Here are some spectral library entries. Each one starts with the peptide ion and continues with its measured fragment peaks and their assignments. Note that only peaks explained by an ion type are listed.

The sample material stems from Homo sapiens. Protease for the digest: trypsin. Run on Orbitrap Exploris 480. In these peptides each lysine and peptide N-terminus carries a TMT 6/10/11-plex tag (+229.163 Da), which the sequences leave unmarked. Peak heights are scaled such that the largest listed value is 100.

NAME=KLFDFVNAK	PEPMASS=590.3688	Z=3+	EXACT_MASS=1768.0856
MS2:
120.0806 = 17 [F immonium], 230.1700 = 50 [tag ion], 376.2751 = 13 [y1], 447.3123 = 7 [y2]
559.4321 = 8 [a1], 561.3556 = 14 [y3], 587.4276 = 6 [b1], 672.5161 = 9 [a2]
807.4906 = 27 [y5], 962.6037 = 100 [b4], 1081.6792 = 12 [a5], 1109.6826 = 13 [b5]
Chance of being right: 99%